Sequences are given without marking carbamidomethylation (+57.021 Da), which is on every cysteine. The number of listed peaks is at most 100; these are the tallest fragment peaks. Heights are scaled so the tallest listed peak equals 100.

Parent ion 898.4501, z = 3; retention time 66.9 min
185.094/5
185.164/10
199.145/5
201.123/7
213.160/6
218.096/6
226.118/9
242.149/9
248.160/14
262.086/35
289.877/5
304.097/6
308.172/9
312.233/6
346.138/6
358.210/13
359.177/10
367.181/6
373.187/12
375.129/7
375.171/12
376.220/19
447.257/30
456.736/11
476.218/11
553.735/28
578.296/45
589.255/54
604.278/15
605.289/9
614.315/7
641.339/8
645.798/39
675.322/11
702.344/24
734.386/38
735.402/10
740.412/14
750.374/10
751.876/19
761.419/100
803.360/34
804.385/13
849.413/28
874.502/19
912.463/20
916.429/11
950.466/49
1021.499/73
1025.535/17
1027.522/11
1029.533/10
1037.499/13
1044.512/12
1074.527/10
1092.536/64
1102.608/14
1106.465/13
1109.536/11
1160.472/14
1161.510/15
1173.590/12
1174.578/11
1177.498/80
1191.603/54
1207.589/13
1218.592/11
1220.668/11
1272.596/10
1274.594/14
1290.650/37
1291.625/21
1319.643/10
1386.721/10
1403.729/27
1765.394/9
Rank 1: NM[Oxidation]ITGAAQMDGAILVVAATDGVMAQTK
Certainty: firm
Modified residues: oxidation on M2
Error: +1.9 ppm
Cleavages seen: 17 of 26
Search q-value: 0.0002
Precursor neutral mass: 2692.328 Da
Order not shown by the fragments: N1-M2, G5-A6, Q8-G11, I13-V15, G21-V22, T26-K27
Labelled peaks:
185.16 int LV-CO
199.15 int VV
213.16 int LV
242.15 int GAI
248.16 y2
262.09 b2
304.10 int MDG
358.21 y3-H2O
359.18 int GVMA
375.17 b3
376.22 y3
447.26 y4
476.22 b4
578.30 y5
604.28 b6
675.32 b7
734.39 y7
849.41 y8
950.47 y9
1021.50 y10
1074.53 y11-H2O
1092.54 y11
1106.47 b11
1160.47 b12-NH3
1173.59 y12-H2O
1174.58 y12-NH3
1177.50 b12
1191.60 y12
1386.72 y14-NH3

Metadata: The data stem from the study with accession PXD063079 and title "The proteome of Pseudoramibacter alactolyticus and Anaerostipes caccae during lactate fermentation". The study covers Anaerostipes caccae and Pseudoramibacter alactolyticus. Recorded for this sample: material: cells; time: mid-exponential phase. The peptides come from proteins digested with trypsin. Spectra from Q Exactive, fragmentation method HCD.